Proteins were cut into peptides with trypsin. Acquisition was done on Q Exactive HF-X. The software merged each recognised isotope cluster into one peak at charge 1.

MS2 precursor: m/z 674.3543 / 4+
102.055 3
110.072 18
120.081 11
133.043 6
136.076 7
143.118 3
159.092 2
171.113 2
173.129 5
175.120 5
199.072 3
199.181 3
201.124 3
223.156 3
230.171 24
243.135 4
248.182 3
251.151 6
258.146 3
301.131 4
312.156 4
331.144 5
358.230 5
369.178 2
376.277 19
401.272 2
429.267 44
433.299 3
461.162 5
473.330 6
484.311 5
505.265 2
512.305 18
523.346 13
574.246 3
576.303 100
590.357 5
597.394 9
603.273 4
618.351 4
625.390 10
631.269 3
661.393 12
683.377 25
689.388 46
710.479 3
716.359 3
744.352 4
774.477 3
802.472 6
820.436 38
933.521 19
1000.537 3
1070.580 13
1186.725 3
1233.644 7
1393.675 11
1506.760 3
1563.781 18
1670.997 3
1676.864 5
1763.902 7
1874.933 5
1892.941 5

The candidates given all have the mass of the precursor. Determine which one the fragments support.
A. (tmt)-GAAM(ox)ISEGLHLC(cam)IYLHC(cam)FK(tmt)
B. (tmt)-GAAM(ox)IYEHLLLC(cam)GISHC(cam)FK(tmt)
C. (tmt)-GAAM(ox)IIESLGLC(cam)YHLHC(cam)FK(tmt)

C ((tmt)-GAAM(ox)IIESLGLC(cam)YHLHC(cam)FK(tmt)). Matched b and y ions per candidate: 10 for A, 9 for B and 18 for C.

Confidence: confident
Identified fragments:
576.303  b4
689.388  b5
429.267  b3
820.436  y4
683.377  y3
230.171  tag ion
376.277  y1
933.521  y5
110.072  Imm-H
512.305  b4-CH4SO
1563.781  y10
523.346  y2
1070.580  y6
661.393  a5
1393.675  y8
120.081  Imm-F
625.390  b5-CH4SO
1233.644  y7
136.076  Imm-Y
1763.902  y12
802.472  b6
133.043  Imm-C(cam)
251.151  int HL
358.230  b2
461.162  int C(cam)YH
1676.864  y11
1892.941  y13
173.129  int SL-CO
331.144  int GLC(cam)
301.131  int YH
243.135  int IE
201.124  int SL
258.146  int SLG
102.055  Imm-E
143.118  int LG-CO
223.156  int HL-CO
1506.760  y9
574.246  int LC(cam)YH
1000.537  b8-H2O
774.477  a6
401.272  a3
171.113  int LG